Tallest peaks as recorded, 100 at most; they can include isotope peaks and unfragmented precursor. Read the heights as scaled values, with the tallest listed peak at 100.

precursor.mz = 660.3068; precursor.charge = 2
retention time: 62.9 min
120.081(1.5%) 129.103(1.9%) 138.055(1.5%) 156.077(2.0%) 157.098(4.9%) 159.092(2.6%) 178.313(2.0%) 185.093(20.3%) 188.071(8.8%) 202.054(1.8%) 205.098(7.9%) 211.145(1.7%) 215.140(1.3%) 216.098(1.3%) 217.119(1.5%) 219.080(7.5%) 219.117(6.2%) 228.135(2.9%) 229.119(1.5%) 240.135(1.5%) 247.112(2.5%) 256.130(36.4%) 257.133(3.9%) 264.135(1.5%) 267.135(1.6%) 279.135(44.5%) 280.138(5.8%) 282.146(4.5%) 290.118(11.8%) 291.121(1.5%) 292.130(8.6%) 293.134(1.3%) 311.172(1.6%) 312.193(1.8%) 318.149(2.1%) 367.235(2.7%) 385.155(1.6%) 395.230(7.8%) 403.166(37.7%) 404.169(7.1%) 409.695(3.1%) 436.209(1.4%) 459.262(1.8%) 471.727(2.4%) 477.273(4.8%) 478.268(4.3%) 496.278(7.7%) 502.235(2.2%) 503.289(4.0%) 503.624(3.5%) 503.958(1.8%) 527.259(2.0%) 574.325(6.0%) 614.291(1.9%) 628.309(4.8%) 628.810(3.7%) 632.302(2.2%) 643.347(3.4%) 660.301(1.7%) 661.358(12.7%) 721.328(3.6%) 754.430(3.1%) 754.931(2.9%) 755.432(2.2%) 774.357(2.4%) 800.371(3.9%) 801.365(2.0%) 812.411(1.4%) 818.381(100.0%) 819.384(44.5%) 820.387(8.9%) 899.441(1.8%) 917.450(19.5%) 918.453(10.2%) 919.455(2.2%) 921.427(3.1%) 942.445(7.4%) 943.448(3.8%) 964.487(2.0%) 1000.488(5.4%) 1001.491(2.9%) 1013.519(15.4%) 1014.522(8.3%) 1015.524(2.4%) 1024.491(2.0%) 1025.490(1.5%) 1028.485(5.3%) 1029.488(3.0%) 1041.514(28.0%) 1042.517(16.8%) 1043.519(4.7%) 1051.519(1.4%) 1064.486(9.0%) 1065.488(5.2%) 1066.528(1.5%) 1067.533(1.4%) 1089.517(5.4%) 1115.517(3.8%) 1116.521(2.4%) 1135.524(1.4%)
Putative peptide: [+42.0106]-AAAM[+15.9949]VPGRSESW
Chance of being right: 99%
Could also be: none close
Mods: acetylation on the N-terminus and oxidation on M4; Formula: C56H86N16O19S; Calculated mass: 1318.5976 Da; Mass error: +1.1 ppm
Peak annotations: [(157.098, "a2"), (159.092, "immonium W"), (185.093, "b2"), (205.098, "y1"), (219.080, "internal-AM[+15.9949]"), (219.117, "internal-M[+15.9949]V-CO"), (228.135, "a3"), (247.112, "internal-M[+15.9949]V"), (256.130, "b3"), (257.133, "b3 13C"), (290.118, "internal-AAM[+15.9949]"), (291.121, "internal-AAM[+15.9949] 13C"), (292.130, "y2"), (293.134, "y2 13C"), (318.149, "internal-AM[+15.9949]V"), (385.155, "b4-H2O"), (403.166, "b4"), (404.169, "b4 13C"), (409.695, "y7²⁺"), (502.235, "b5"), (527.259, "internal-PGRSE"), (614.291, "internal-PGRSES"), (628.309, "precursor-CH4SO²⁺"), (628.810, "precursor-CH4SO²⁺ 13C"), (721.328, "y6"), (800.371, "y7-H2O"), (812.411, "b8"), (818.381, "y7"), (819.384, "y7 13C"), (820.387, "y7 13C2"), (899.441, "b9"), (917.450, "y8"), (918.453, "y8 13C"), (919.455, "y8 13C2"), (964.487, "b10-CH4SO"), (1000.488, "a10"), (1001.491, "a10 13C"), (1028.485, "b10"), (1029.488, "b10 13C"), (1051.519, "b11-CH4SO"), (1064.486, "y9"), (1065.488, "y9 13C"), (1115.517, "b11"), (1116.521, "b11 13C"), (1135.524, "y10")]

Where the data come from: organism=Homo sapiens. Recorded for this sample: method: Orbitrap Fusion Lumos, chymotrypsin digest, EThcD. Digestion of the proteins employed chymotrypsin. Tandem mass spectra were obtained by HCD.